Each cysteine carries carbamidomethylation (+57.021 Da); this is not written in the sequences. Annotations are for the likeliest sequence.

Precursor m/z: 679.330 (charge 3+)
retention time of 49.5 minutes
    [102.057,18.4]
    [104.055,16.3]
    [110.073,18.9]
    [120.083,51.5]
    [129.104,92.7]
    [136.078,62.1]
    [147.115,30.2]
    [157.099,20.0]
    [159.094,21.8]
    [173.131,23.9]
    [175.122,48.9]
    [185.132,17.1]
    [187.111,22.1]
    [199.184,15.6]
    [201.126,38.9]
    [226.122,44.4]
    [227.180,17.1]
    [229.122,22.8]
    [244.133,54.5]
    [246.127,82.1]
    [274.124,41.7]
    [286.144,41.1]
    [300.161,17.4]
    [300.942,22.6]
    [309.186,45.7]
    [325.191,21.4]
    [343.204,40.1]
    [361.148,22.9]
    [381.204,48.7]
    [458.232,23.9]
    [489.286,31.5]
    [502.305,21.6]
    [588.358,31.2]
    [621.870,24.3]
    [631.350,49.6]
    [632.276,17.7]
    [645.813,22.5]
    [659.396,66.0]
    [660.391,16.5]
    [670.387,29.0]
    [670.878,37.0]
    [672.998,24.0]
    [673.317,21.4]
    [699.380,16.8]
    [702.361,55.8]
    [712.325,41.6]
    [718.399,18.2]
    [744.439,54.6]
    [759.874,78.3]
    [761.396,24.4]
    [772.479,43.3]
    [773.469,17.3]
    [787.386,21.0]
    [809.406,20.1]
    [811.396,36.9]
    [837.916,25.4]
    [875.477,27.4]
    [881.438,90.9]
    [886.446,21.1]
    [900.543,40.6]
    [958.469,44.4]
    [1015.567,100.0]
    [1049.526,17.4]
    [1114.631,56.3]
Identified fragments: y1 = 175.122; y6 = 761.396; y6^2+ = 381.204; y10^2+ = 645.813; y11^2+ = 702.361; y12^2+ = 759.874; y13^2+ = 809.406; y14^2+ = 837.916; y15^2+ = 881.438; y8-NH3 = 958.469; prec-H2O^3+ = 673.317; SGV-H2O internal = 226.122; SGV internal = 244.133; Imm-E = 102.057; Imm-Y = 136.078; Imm-W = 159.094
Top hit: [Gln->pyro-Glu]-QYSGVDLWEVDTEEARR, 99%
Modified residues: cyclisation to pyroglutamate on the N-terminus; Formula: C88H130N24O32; Monoisotopic mass: 2034.9283 Da; Matched intensity: 30%; Backbone bonds with an ion: 8 of 16; Taxon: Brochothrix thermosphacta; Precursor neutral mass: 2034.968 Da; Order not fixed by the main ion series: Q1-Y2, W8-D11, T12-R16

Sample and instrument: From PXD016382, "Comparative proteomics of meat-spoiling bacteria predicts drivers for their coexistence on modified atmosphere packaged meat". Experimental condition: material: bacterial cells; medium: meat simulation medium; time: exponential growth phase. The proteins underwent trypsin digestion. MS/MS on Q Exactive HF-X, fragmentation by HCD.